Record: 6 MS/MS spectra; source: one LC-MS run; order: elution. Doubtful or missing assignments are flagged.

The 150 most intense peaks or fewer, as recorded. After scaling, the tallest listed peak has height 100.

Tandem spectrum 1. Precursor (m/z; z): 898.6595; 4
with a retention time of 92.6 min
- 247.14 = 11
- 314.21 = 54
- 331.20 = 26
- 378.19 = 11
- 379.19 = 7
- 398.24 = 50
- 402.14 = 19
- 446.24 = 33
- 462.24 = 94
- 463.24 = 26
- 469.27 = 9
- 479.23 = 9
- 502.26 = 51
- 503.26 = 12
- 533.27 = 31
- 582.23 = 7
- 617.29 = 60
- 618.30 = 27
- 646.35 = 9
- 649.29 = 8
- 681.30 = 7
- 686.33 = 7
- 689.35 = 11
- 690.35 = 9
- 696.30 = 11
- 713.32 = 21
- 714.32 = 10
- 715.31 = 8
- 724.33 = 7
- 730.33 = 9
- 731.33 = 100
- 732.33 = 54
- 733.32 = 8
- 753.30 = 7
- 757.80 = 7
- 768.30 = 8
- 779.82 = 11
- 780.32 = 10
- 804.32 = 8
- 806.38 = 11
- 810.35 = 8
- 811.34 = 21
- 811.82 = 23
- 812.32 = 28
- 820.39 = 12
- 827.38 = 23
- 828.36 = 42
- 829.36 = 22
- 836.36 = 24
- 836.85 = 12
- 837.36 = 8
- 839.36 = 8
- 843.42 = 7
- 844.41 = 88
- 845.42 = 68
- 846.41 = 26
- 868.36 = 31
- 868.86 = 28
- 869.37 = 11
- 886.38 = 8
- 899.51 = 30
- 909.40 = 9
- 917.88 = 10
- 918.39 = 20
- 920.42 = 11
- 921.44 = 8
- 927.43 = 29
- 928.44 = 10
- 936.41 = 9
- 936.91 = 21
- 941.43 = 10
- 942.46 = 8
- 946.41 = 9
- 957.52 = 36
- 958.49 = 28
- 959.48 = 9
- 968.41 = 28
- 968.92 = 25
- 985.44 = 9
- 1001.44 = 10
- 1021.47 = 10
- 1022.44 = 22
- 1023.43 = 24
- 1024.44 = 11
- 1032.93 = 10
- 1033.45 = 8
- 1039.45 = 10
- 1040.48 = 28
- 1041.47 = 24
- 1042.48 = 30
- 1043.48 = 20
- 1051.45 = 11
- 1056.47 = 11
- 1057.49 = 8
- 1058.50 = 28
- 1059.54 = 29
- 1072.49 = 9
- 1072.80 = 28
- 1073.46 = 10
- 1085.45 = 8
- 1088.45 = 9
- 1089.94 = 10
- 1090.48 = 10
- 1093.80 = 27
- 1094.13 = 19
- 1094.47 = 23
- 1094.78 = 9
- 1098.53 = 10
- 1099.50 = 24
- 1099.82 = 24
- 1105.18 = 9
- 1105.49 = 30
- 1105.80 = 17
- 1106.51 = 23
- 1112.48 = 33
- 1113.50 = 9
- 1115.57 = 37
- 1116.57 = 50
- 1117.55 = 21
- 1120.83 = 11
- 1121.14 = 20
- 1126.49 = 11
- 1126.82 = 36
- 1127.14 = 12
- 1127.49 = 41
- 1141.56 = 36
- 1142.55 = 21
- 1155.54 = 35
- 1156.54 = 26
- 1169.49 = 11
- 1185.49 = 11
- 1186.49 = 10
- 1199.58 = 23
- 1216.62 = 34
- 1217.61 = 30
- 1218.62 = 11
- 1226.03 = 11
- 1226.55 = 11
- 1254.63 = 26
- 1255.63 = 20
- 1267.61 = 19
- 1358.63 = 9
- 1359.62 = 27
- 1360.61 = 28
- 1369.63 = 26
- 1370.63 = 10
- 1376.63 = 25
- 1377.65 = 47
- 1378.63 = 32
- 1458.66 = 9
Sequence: no reliable match

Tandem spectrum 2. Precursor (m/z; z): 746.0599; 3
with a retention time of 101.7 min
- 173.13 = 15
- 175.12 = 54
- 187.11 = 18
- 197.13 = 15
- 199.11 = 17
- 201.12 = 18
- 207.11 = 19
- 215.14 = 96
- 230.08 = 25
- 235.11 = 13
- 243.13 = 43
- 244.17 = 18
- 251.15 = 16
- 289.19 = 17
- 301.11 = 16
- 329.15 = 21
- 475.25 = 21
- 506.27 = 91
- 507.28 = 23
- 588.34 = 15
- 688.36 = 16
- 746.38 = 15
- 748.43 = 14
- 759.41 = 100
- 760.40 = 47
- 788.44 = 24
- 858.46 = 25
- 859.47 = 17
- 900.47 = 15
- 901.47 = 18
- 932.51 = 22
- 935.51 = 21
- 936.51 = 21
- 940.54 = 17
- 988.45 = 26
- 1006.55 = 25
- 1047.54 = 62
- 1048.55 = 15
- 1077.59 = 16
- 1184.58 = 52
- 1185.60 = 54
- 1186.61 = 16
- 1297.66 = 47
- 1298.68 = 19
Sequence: KM(+15.99)LADLAVNDAAAFTVLADAAK via the M+1 peak
Estimated probability: 0.85
Alternative assignments: KM(+15.99)LADLAVN(+0.98)DAAAFTVLADAAK (0.05)
A deamidated peptide is hard to tell from a heavier isotope of the unmodified one.
Peaks accounted for for the leading candidate: {"201.12": "y2-NH3", "289.19": "y3", "301.11": "internal NDA", "475.25": "y5", "588.34": "y6", "688.36": "b6", "759.41": "b7", "788.44": "y8", "858.46": "b8", "859.47": "b8 M+1", "935.51": "y9", "936.51": "y9 M+1", "1006.55": "y10", "1077.59": "y11"}

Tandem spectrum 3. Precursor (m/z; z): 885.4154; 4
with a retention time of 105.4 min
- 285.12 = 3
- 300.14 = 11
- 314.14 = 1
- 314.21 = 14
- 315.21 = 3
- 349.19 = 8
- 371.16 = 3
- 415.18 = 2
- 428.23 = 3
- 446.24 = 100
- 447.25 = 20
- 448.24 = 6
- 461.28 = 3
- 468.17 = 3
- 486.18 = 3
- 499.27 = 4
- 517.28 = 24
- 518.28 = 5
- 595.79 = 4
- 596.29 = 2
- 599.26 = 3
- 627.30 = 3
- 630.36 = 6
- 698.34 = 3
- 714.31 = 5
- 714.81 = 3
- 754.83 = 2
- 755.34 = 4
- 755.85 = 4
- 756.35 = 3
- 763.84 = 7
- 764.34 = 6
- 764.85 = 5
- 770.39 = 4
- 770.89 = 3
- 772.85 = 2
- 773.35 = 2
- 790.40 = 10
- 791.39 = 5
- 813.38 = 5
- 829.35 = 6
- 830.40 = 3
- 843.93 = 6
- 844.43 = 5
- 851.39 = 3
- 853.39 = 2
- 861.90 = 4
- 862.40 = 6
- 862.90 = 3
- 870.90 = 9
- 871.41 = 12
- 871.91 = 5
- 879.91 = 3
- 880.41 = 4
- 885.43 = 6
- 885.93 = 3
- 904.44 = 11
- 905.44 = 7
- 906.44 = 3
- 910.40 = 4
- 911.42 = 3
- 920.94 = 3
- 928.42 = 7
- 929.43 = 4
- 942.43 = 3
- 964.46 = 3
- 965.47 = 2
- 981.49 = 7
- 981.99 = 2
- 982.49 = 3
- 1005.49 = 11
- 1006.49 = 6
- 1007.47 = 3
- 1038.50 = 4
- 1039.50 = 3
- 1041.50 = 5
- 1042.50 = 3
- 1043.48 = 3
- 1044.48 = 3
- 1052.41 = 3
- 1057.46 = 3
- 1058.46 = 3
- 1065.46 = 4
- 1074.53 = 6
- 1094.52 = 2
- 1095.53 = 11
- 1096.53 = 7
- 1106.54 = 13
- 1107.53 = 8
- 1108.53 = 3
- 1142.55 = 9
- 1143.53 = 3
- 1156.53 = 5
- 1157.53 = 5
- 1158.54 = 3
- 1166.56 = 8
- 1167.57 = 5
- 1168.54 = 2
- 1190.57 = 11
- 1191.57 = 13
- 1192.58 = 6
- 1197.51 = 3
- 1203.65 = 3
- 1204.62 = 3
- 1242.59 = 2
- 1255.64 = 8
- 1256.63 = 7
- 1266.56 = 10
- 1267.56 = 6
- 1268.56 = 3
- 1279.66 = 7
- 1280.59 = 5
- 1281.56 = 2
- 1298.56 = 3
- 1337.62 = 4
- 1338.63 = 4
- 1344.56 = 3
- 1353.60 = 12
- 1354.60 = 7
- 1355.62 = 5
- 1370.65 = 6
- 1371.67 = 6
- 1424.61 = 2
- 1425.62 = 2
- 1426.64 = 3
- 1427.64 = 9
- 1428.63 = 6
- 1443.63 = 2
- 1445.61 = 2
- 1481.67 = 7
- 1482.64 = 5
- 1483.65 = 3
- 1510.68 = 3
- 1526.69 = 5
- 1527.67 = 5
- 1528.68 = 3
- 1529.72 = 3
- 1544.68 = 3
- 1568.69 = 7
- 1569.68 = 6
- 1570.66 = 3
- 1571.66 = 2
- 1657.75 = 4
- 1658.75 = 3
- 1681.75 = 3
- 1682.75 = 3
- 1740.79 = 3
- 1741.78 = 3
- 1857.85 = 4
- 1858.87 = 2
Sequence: TIVFN(+0.98)TNHDVLDGTETVISGASC(+57.02)TTNC(+57.02)LAPMAK
Estimated probability: 0.50
Alternative assignments: TIVFNTN(+0.98)HDVLDGTETVISGASC(+57.02)TTNC(+57.02)LAPMAK (0.45)
Too few site-determining ions to place the modification firmly.
Peaks accounted for for the leading candidate: {"300.14": "internal APM", "314.21": "b3", "315.21": "b3 M+1", "349.19": "y3", "428.23": "y4-H2O", "446.24": "y4", "447.25": "y4 M+1", "461.28": "b4", "517.28": "y5", "518.28": "y5 M+1", "630.36": "y6", "755.85": "b14-H2O++", "756.35": "b14-H2O++ M+1", "764.85": "b14++", "790.40": "y7", "791.39": "y7 M+1", "870.90": "b16-H2O++", "871.41": "b16-NH3++", "871.91": "b16-NH3++ M+1", "879.91": "b16++", "880.41": "b16++ M+1", "904.44": "y8", "905.44": "y8 M+1", "906.44": "y8 M+2", "911.42": "b8-NH3", "920.94": "b17-NH3++", "1005.49": "y9", "1006.49": "y9 M+1", "1043.48": "b9", "1044.48": "b9 M+1", "1106.54": "y10", "1107.53": "y10 M+1", "1142.55": "b10", "1255.64": "b11", "1256.63": "b11 M+1", "1266.56": "y11", "1267.56": "y11 M+1", "1268.56": "y11 M+2", "1353.60": "y12", "1354.60": "y12 M+1", "1370.65": "b12", "1424.61": "y13", "1425.62": "y13 M+1", "1481.67": "y14", "1568.69": "y15", "1657.75": "b15", "1658.75": "b15 M+1", "1681.75": "y16", "1682.75": "y16 M+1", "1740.79": "b16-H2O", "1857.85": "b17", "1858.87": "b17 M+1"}

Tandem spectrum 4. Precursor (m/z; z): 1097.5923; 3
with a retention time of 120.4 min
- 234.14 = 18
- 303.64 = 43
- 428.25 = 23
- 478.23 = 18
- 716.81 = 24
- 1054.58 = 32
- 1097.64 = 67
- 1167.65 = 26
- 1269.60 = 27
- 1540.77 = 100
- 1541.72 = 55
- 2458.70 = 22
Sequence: GIKEGAANSILIKVNQIGTLTETFEAIEMAK via the M+1 peak
Estimated probability: 0.35
Alternative assignments: GIKEGAANSILIKVN(+0.98)QIGTLTETFEAIEMAK (0.20)
A deamidated peptide is hard to tell from a heavier isotope of the unmodified one.
Peaks accounted for for the leading candidate: {"428.25": "b4", "478.23": "y4", "1054.58": "b11", "1167.65": "b12", "1269.60": "y11", "1540.77": "y14"}

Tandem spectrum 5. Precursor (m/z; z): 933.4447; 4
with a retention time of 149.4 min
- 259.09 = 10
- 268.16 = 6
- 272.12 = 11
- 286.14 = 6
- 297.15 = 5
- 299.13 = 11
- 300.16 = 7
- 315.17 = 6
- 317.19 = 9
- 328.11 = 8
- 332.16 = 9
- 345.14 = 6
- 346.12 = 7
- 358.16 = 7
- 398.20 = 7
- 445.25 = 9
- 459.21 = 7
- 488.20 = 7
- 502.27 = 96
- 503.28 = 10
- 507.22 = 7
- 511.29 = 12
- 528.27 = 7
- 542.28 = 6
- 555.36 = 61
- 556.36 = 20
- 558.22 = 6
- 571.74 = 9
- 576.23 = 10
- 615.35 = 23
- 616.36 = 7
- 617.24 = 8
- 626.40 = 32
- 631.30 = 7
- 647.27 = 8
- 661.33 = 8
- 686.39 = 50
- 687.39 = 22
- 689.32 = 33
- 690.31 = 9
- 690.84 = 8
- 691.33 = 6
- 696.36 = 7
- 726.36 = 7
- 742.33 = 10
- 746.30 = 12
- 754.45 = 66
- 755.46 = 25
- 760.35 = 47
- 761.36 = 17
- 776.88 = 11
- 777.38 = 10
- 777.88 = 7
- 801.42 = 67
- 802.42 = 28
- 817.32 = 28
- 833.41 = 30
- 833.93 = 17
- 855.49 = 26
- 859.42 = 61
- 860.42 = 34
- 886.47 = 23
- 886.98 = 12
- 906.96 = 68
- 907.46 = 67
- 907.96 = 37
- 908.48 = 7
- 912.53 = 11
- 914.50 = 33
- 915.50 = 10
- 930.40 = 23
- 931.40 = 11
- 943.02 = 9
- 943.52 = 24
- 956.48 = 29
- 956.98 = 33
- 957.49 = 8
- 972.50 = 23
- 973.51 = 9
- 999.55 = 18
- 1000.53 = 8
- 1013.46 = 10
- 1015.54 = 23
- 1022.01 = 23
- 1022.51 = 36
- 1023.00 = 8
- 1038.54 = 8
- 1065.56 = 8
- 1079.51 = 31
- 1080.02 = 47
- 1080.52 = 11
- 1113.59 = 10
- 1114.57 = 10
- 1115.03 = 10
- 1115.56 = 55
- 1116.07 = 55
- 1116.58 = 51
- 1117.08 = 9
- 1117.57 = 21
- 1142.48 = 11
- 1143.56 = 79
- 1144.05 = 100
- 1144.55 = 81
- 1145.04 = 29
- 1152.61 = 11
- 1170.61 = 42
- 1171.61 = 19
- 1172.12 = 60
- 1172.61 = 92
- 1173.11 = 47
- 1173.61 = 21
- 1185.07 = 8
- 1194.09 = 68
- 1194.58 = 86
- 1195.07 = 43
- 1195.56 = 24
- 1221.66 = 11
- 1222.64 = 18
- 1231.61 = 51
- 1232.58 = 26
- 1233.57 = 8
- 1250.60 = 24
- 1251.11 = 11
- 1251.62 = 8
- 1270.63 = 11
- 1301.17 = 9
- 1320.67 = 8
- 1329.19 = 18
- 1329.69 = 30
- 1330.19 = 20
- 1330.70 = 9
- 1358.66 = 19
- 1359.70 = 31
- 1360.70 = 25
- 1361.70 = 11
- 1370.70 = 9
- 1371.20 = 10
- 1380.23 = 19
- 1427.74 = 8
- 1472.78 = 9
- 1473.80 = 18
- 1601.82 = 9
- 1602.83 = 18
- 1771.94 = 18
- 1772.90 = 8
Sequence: no confident match

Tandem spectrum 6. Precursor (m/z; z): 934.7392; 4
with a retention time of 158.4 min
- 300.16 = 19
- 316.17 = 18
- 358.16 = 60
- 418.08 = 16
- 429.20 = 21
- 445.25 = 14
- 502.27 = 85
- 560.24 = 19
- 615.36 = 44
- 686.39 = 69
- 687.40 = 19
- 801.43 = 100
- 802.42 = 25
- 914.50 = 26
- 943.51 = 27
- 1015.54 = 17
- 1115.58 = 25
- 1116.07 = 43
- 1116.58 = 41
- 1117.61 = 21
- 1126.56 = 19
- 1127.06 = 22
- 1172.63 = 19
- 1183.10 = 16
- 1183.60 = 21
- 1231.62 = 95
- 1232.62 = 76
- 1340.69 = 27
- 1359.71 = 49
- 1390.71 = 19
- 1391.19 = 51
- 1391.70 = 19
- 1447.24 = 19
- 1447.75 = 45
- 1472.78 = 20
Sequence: AMLEDIAVLTGGTVITEDLGLELKDTTIDALGQAAR + a sodium ion in place of a proton (+21.982 Da) (site open)
Estimated probability: 0.40
Alternative assignments: -
Peaks accounted for: {"316.17": "b3", "358.16": "internal LED", "429.20": "internal EDIA", "445.25": "y4", "502.27": "y5", "560.24": "b5", "615.36": "y6", "686.39": "y7", "687.40": "y7 M+1", "801.43": "y8", "914.50": "y9", "1015.54": "y10", "1126.56": "y21++", "1127.06": "y21++ M+1", "1183.10": "y22++", "1183.60": "y22++ M+1", "1231.62": "y12", "1232.62": "y12 M+1", "1359.71": "y13", "1390.71": "y27++", "1447.24": "y28++", "1447.75": "y28++ M+1", "1472.78": "y14"}

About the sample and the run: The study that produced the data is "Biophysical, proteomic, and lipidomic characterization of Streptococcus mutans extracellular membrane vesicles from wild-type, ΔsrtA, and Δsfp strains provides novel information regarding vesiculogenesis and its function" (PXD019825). The analysed material came from Streptococcus mutans serotype C. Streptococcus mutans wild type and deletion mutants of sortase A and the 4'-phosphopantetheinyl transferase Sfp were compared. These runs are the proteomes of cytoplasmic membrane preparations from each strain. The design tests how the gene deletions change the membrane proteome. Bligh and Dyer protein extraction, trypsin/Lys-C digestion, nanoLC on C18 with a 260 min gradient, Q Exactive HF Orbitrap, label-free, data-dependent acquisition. Conditions of this sample: material: cytoplasmic membrane; medium: Terleckyj defined medium; genotype: sfp deletion. The peptides result from digestion with trypsin. Note that the instrument was Q Exactive HF.